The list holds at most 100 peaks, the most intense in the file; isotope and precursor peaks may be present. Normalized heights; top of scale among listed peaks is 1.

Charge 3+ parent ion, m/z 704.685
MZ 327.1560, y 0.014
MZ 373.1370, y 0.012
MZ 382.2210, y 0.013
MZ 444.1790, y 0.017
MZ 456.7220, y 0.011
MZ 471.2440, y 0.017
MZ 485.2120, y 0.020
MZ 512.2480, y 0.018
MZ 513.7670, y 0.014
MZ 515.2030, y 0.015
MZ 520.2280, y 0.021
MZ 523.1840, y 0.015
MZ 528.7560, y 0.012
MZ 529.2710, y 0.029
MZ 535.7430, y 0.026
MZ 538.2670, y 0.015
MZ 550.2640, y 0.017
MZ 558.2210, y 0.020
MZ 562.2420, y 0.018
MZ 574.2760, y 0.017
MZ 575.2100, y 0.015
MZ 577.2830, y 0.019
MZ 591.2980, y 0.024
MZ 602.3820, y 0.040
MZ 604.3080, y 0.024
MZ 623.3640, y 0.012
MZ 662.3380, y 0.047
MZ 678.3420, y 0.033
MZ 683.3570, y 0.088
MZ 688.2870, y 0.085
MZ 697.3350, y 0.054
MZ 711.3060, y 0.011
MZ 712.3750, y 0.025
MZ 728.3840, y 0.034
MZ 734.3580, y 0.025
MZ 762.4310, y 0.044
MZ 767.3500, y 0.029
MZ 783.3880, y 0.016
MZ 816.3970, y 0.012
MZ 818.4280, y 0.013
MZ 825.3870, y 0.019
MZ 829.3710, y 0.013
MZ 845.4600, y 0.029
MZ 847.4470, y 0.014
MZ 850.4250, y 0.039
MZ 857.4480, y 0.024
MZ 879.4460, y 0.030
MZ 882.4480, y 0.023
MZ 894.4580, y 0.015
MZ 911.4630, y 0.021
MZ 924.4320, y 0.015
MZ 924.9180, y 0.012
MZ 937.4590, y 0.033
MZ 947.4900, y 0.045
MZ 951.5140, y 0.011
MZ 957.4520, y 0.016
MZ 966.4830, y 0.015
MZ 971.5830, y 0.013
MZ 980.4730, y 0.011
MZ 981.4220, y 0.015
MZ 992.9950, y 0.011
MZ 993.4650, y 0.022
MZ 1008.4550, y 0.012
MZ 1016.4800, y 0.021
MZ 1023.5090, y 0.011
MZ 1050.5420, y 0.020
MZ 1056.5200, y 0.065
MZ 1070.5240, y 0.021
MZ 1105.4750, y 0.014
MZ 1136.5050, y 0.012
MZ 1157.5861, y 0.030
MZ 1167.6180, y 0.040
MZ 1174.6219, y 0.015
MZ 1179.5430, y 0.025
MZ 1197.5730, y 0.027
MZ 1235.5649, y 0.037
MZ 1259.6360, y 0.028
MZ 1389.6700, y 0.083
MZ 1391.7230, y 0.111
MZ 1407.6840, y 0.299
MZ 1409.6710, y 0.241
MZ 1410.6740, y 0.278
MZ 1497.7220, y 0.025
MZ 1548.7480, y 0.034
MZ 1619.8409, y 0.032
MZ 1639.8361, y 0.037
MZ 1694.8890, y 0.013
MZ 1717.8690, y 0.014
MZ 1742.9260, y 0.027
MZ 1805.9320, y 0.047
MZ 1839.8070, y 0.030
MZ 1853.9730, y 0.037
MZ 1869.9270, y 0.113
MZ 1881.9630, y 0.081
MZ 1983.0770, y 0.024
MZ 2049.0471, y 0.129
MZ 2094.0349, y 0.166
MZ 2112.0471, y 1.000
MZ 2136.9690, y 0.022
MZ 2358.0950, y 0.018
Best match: ELNARPM[Oxidation]EVFM[Oxidation]C[Carbamidomethyl]SVLKR, probability 90%
Elemental formula: C89H150N26O27S3 | Monoisotopic mass: 2111.0326 Da | Intensity explained: 29% | Protein: Small COPII coat GTPase SAR1A (Sar1a, P36536) | Residues: 167-183 | Species: Mus musculus | Measured neutral mass: 2111.033 Da
Identified fragments: precursor-CH4SO³⁺ (683.36), y6 (762.43), b8 (957.45), b9 (1056.52), y15-CH4SO (1805.93), y15 (1869.93), precursor (2112.05)

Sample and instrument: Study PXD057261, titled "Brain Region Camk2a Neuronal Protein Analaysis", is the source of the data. Organism: Mus musculus. Recorded for this sample: extract: BONCAT-labelled protein enrichment (DBCO beads). Protein cleavage by trypsin. Instrument used: timsTOF Pro.